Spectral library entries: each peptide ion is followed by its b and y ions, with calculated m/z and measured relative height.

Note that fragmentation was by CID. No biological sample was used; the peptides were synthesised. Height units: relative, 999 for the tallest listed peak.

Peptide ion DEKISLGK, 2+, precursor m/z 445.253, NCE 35
mz 387.740 intensity 999 <y7 2+>
mz 517.334 intensity 530 <y5>
mz 645.429 intensity 476 <y6>
mz 404.250 intensity 342 <y4>
mz 323.218 intensity 262 <y6 2+>
mz 486.256 intensity 122 <b4>
mz 245.077 intensity 108 <b2>
mz 204.134 intensity 90 <y2>
mz 743.393 intensity 63 <b7>
mz 686.372 intensity 61 <b6>
mz 317.218 intensity 52 <y3>
mz 373.172 intensity 33 <b3>
mz 147.113 intensity 25 <y1>
mz 573.288 intensity 24 <b5>
mz 774.472 intensity 12 <y7>
mz 372.200 intensity 3 <b7 2+>
mz 259.171 intensity 2 <y5 2+>
mz 287.148 intensity 1 <b5 2+>

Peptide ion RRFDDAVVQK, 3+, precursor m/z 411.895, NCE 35
mz 544.286 intensity 999 <b9 2+>
mz 544.345 intensity 999 <y5>
mz 480.257 intensity 769 <b8 2+>
mz 345.670 intensity 709 <b5 2+>
mz 430.722 intensity 671 <b7 2+>
mz 288.156 intensity 638 <b4 2+>
mz 659.372 intensity 117 <y6>
mz 147.113 intensity 106 <y1>
mz 381.188 intensity 87 <b6 2+>
mz 374.240 intensity 69 <y3>
mz 575.305 intensity 39 <b4>
mz 473.308 intensity 31 <y4>
mz 275.171 intensity 27 <y2>
mz 690.332 intensity 20 <b5>
mz 157.108 intensity 17 <b2 2+>
mz 313.210 intensity 16 <b2>
mz 230.643 intensity 11 <b3 2+>
mz 860.437 intensity 11 <b7>
mz 959.506 intensity 8 <b8>
mz 237.158 intensity 6 <y4 2+>
mz 461.237 intensity 6 <y8 2+>
mz 387.703 intensity 3 <y7 2+>
mz 330.190 intensity 3 <y6 2+>
mz 761.369 intensity 3 <b6>
mz 460.278 intensity 3 <b3>
mz 774.399 intensity 3 <y7>
mz 272.676 intensity 2 <y5 2+>
mz 921.468 intensity 2 <y8>
mz 138.089 intensity 1 <y2 2+>
mz 1087.564 intensity 1 <b9>

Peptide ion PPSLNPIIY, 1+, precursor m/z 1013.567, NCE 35
mz 832.493 intensity 999 <b8>
mz 509.272 intensity 414 <b5>
mz 719.409 intensity 343 <b7>
mz 395.229 intensity 83 <b4>
mz 505.302 intensity 55 <y4>
mz 916.514 intensity 49 <y8>
mz 606.325 intensity 38 <b6>
mz 619.345 intensity 24 <y5>
mz 295.165 intensity 6 <y2>
mz 819.461 intensity 5 <y7>
mz 732.429 intensity 3 <y6>
mz 282.145 intensity 3 <b3>
mz 408.249 intensity 2 <y3>

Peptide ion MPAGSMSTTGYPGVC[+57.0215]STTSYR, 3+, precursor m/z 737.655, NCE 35
mz 564.261 intensity 999 <y10 2+>
mz 874.372 intensity 249 <y7>
mz 1084.444 intensity 244 <b11>
mz 1127.515 intensity 241 <y10>
mz 714.342 intensity 175 <y6>
mz 1030.462 intensity 114 <y9>
mz 921.380 intensity 92 <b10>
mz 627.310 intensity 89 <y5>
mz 662.264 intensity 75 <b7>
mz 526.262 intensity 69 <y4>
mz 437.690 intensity 67 <y7 2+>
mz 674.304 intensity 59 <y12 2+>
mz 425.214 intensity 56 <y3>
mz 973.441 intensity 45 <y8>
mz 645.793 intensity 42 <y11 2+>
mz 763.311 intensity 38 <b8>
mz 515.735 intensity 38 <y9 2+>
mz 444.191 intensity 32 <b5>
mz 1238.518 intensity 31 <b13>
mz 338.182 intensity 28 <y2>
mz 1337.586 intensity 25 <b14>
mz 575.232 intensity 24 <b6>
mz 1040.459 intensity 23 <y20 2+>
mz 775.351 intensity 21 <y14 2+>
mz 864.359 intensity 21 <b9>
mz 487.224 intensity 17 <y8 2+>
mz 314.158 intensity 17 <y5 2+>
mz 357.159 intensity 17 <b4>
mz 956.414 intensity 16 <y18 2+>
mz 300.138 intensity 13 <b3>
mz 229.101 intensity 13 <b2>
mz 991.933 intensity 11 <y19 2+>
mz 724.827 intensity 9 <y13 2+>
mz 213.111 intensity 3 <y3 2+>
mz 1497.617 intensity 3 <b15>

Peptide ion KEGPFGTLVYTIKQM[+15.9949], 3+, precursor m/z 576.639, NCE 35
mz 636.339 intensity 999 <y5>
mz 799.402 intensity 960 <y6>
mz 535.291 intensity 804 <y4>
mz 400.205 intensity 683 <y6 2+>
mz 781.932 intensity 675 <b14 2+>
mz 465.258 intensity 629 <b9 2+>
mz 422.207 intensity 600 <y3>
mz 800.408 intensity 546 <y14 2+>
mz 929.509 intensity 477 <b9>
mz 597.314 intensity 437 <b11 2+>
mz 830.441 intensity 417 <b8>
mz 653.856 intensity 361 <b12 2+>
mz 559.287 intensity 289 <b5>
mz 717.357 intensity 245 <b7>
mz 717.903 intensity 245 <b13 2+>
mz 546.790 intensity 205 <b10 2+>
mz 449.739 intensity 150 <y7 2+>
mz 318.673 intensity 126 <y5 2+>
mz 898.470 intensity 105 <y7>
mz 415.724 intensity 98 <b8 2+>
mz 506.281 intensity 82 <y8 2+>
mz 1092.572 intensity 68 <b10>
mz 294.112 intensity 66 <y2>
mz 735.887 intensity 51 <y13 2+>
mz 412.219 intensity 49 <b4>
mz 166.053 intensity 39 <y1>
mz 616.309 intensity 38 <b6>
mz 707.376 intensity 32 <y12 2+>
mz 658.850 intensity 29 <y11 2+>
mz 1306.704 intensity 20 <b12>
mz 268.149 intensity 20 <y4 2+>
mz 315.166 intensity 19 <b3>
mz 359.182 intensity 19 <b7 2+>
mz 585.315 intensity 17 <y10 2+>
mz 1193.620 intensity 12 <b11>
mz 1011.554 intensity 12 <y8>
mz 280.147 intensity 11 <b5 2+>
mz 258.145 intensity 8 <b2>
mz 1434.799 intensity 2 <b13>
mz 1169.623 intensity 1 <y10>
mz 1112.602 intensity 1 <y9>

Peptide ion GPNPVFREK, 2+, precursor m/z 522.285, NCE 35
mz 775.446 intensity 999 <y6>
mz 579.325 intensity 163 <y4>
mz 388.227 intensity 152 <y6 2+>
mz 889.489 intensity 129 <y7>
mz 445.248 intensity 110 <y7 2+>
mz 432.257 intensity 91 <y3>
mz 897.458 intensity 75 <b8>
mz 678.393 intensity 73 <y5>
mz 493.775 intensity 73 <y8 2+>
mz 269.124 intensity 59 <b3>
mz 465.246 intensity 46 <b5>
mz 768.415 intensity 34 <b7>
mz 449.233 intensity 30 <b8 2+>
mz 612.314 intensity 24 <b6>
mz 366.177 intensity 17 <b4>
mz 276.155 intensity 16 <y2>
mz 155.081 intensity 14 <b2>
mz 339.700 intensity 9 <y5 2+>
mz 384.711 intensity 4 <b7 2+>
mz 290.166 intensity 1 <y4 2+>

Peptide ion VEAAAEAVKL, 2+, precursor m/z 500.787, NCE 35
mz 772.456 intensity 999 <y8>
mz 741.378 intensity 941 <b8>
mz 260.197 intensity 478 <y2>
mz 229.118 intensity 412 <b2>
mz 435.240 intensity 328 <b9 2+>
mz 869.473 intensity 223 <b9>
mz 630.382 intensity 204 <y6>
mz 701.419 intensity 188 <y7>
mz 300.155 intensity 147 <b3>
mz 571.272 intensity 130 <b6>
mz 642.309 intensity 128 <b7>
mz 559.345 intensity 97 <y5>
mz 371.193 intensity 95 <b4>
mz 430.302 intensity 83 <y4>
mz 442.230 intensity 63 <b5>
mz 901.499 intensity 54 <y9>
mz 359.265 intensity 51 <y3>
mz 386.732 intensity 21 <y8 2+>
mz 351.213 intensity 8 <y7 2+>
mz 451.253 intensity 7 <y9 2+>
mz 280.176 intensity 4 <y5 2+>
mz 315.695 intensity 1 <y6 2+>

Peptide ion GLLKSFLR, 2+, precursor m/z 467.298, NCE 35
mz 522.303 intensity 999 <y4>
mz 650.398 intensity 570 <y5>
mz 382.245 intensity 527 <y6 2+>
mz 763.482 intensity 197 <y6>
mz 325.703 intensity 138 <y5 2+>
mz 435.271 intensity 121 <y3>
mz 171.113 intensity 78 <b2>
mz 284.197 intensity 68 <b3>
mz 759.476 intensity 62 <b7>
mz 438.787 intensity 62 <y7 2+>
mz 175.119 intensity 50 <y1>
mz 499.324 intensity 38 <b5>
mz 412.292 intensity 24 <b4>
mz 288.203 intensity 20 <y2>
mz 646.392 intensity 12 <b6>
mz 250.166 intensity 1 <b5 2+>
mz 876.567 intensity 1 <y7>

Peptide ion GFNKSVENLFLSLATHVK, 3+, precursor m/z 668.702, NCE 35
mz 755.441 intensity 999 <y7>
mz 555.325 intensity 718 <y5>
mz 868.525 intensity 688 <y8>
mz 779.435 intensity 367 <y14 2+>
mz 484.288 intensity 355 <y4>
mz 929.497 intensity 343 <b17 2+>
mz 989.505 intensity 331 <b9>
mz 1015.594 intensity 260 <y9>
mz 495.256 intensity 213 <b9 2+>
mz 876.421 intensity 159 <b8>
mz 1136.573 intensity 157 <b10>
mz 843.483 intensity 151 <y15 2+>
mz 568.790 intensity 140 <b10 2+>
mz 508.300 intensity 130 <y9 2+>
mz 900.504 intensity 122 <y16 2+>
mz 434.766 intensity 115 <y8 2+>
mz 625.332 intensity 112 <b11 2+>
mz 447.235 intensity 102 <b4>
mz 762.378 intensity 94 <b7>
mz 383.240 intensity 84 <y3>
mz 879.962 intensity 80 <b16 2+>
mz 735.919 intensity 69 <y13 2+>
mz 378.224 intensity 68 <y7 2+>
mz 633.336 intensity 66 <b6>
mz 760.909 intensity 64 <b14 2+>
mz 246.181 intensity 50 <y2>
mz 438.714 intensity 40 <b8 2+>
mz 686.385 intensity 39 <y12 2+>
mz 621.864 intensity 37 <y11 2+>
mz 811.433 intensity 32 <b15 2+>
mz 534.267 intensity 32 <b5>
mz 1249.658 intensity 31 <b11>
mz 319.140 intensity 23 <b3>
mz 725.390 intensity 20 <b13 2+>
mz 381.693 intensity 17 <b7 2+>
mz 334.708 intensity 14 <y6 2+>
mz 1336.690 intensity 12 <b12>
mz 205.097 intensity 10 <b2>
mz 1128.678 intensity 10 <y10>
mz 267.637 intensity 4 <b5 2+>
mz 1371.763 intensity 4 <y12>
mz 1242.720 intensity 4 <y11>
mz 242.648 intensity 3 <y4 2+>
mz 1520.811 intensity 3 <b14>
mz 1449.774 intensity 2 <b13>
mz 1621.858 intensity 1 <b15>
mz 317.171 intensity 1 <b6 2+>
mz 192.124 intensity 1 <y3 2+>

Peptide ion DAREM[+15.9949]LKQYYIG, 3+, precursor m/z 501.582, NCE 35
mz 657.811 intensity 999 <b10 2+>
mz 714.353 intensity 241 <b11 2+>
mz 576.279 intensity 150 <b9 2+>
mz 189.123 intensity 72 <y2>
mz 732.334 intensity 26 <b6>
mz 352.187 intensity 24 <y3>
mz 343.172 intensity 18 <b3>
mz 643.309 intensity 14 <y5>
mz 472.215 intensity 13 <b4>
mz 442.747 intensity 7 <y7 2+>
mz 386.205 intensity 7 <y6 2+>
mz 619.250 intensity 7 <b5>
mz 187.071 intensity 6 <b2>
mz 580.786 intensity 5 <y9 2+>
mz 310.129 intensity 4 <b5 2+>
mz 771.404 intensity 4 <y6>
mz 516.265 intensity 4 <y8 2+>
mz 694.356 intensity 3 <y11 2+>
mz 515.250 intensity 3 <y4>
mz 366.671 intensity 3 <b6 2+>
mz 860.429 intensity 2 <b7>
mz 884.488 intensity 1 <y7>
mz 172.090 intensity 1 <b3 2+>
mz 494.748 intensity 1 <b8 2+>
mz 1031.523 intensity 1 <y8>

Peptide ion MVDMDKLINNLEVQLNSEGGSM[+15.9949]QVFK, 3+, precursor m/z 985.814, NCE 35
mz 869.419 intensity 999 <y8>
mz 1331.630 intensity 622 <b24 2+>
mz 1199.536 intensity 503 <y11>
mz 946.474 intensity 423 <b8>
mz 948.462 intensity 410 <y17 2+>
mz 822.410 intensity 350 <b14 2+>
mz 1085.493 intensity 343 <y10>
mz 812.397 intensity 335 <y7>
mz 720.305 intensity 303 <b6>
mz 720.843 intensity 303 <y13 2+>
mz 1182.615 intensity 276 <y21 2+>
mz 878.952 intensity 267 <b15 2+>
mz 1440.679 intensity 240 <y13>
mz 998.461 intensity 234 <y9>
mz 1218.066 intensity 233 <b22 2+>
mz 1312.620 intensity 223 <y12>
mz 891.441 intensity 211 <y16 2+>
mz 758.381 intensity 203 <b13 2+>
mz 755.376 intensity 200 <y6>
mz 1044.011 intensity 178 <b18 2+>
mz 935.974 intensity 177 <b16 2+>
mz 1416.686 intensity 176 <b12>
mz 1072.522 intensity 172 <b19 2+>
mz 1515.755 intensity 162 <b13>
mz 668.344 intensity 160 <y5>
mz 1174.559 intensity 157 <b10>
mz 1101.032 intensity 152 <b20 2+>
mz 770.377 intensity 149 <y14 2+>
mz 521.308 intensity 143 <y4>
mz 294.181 intensity 130 <y2>
mz 1060.517 intensity 129 <b9>
mz 1287.644 intensity 127 <b11>
mz 708.847 intensity 118 <b12 2+>
mz 1643.813 intensity 96 <b14>
mz 833.390 intensity 96 <b7>
mz 644.325 intensity 85 <b11 2+>
mz 592.211 intensity 74 <b5>
mz 1363.162 intensity 73 <y24 2+>
mz 393.250 intensity 72 <y3>
mz 1005.483 intensity 70 <y18 2+>
mz 600.272 intensity 54 <y11 2+>
mz 1305.649 intensity 52 <y23 2+>
mz 1539.747 intensity 51 <y14>
mz 1118.568 intensity 44 <y20 2+>
mz 1405.164 intensity 39 <b25 2+>
mz 1282.095 intensity 37 <b23 2+>
mz 1412.696 intensity 31 <y25 2+>
mz 346.143 intensity 30 <b3>
mz 1756.897 intensity 28 <b15>
mz 543.250 intensity 26 <y10 2+>
mz 1668.790 intensity 25 <y15>
mz 417.198 intensity 21 <b7 2+>
mz 378.191 intensity 20 <y6 2+>
mz 477.184 intensity 15 <b4>
mz 406.702 intensity 11 <y7 2+>
mz 435.213 intensity 6 <y8 2+>
mz 1895.917 intensity 5 <y17>
mz 1957.972 intensity 2 <b17>
mz 1781.874 intensity 2 <y16>

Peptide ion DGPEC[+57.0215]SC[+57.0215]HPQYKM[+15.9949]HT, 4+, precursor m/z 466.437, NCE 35
mz 488.865 intensity 999 <y11 3+>
mz 435.522 intensity 984 <y10 3+>
mz 532.255 intensity 751 <y4>
mz 531.880 intensity 467 <y12 3+>
mz 520.682 intensity 358 <b9 2+>
mz 583.238 intensity 339 <y14 3+>
mz 353.168 intensity 122 <y8 3+>
mz 406.511 intensity 119 <y9 3+>
mz 173.056 intensity 119 <b2>
mz 581.894 intensity 118 <b14 3+>
mz 652.779 intensity 109 <y10 2+>
mz 609.263 intensity 83 <y9 2+>
mz 529.248 intensity 81 <y8 2+>
mz 399.151 intensity 38 <b4>
mz 564.231 intensity 38 <y13 3+>
mz 732.794 intensity 30 <y11 2+>
mz 348.163 intensity 20 <y5 2+>
mz 412.192 intensity 18 <y6 2+>
mz 730.290 intensity 16 <b12 2+>
mz 695.318 intensity 15 <y5>
mz 270.108 intensity 15 <b3>
mz 404.160 intensity 13 <y3>
mz 536.208 intensity 12 <b13 3+>
mz 646.214 intensity 11 <b6>
mz 487.196 intensity 10 <b12 3+>
mz 797.316 intensity 8 <y12 2+>
mz 472.155 intensity 6 <b8 2+>
mz 257.124 intensity 5 <y2>
mz 266.631 intensity 5 <y4 2+>
mz 666.243 intensity 4 <b11 2+>
mz 460.718 intensity 4 <y7 2+>
mz 307.481 intensity 3 <y7 3+>
mz 920.429 intensity 2 <y7>
mz 232.444 intensity 2 <y5 3+>
mz 943.303 intensity 2 <b8>
mz 202.584 intensity 2 <y3 2+>
mz 823.377 intensity 1 <y6>
mz 806.244 intensity 1 <b7>
mz 178.090 intensity 1 <y4 3+>
mz 1057.488 intensity 1 <y8>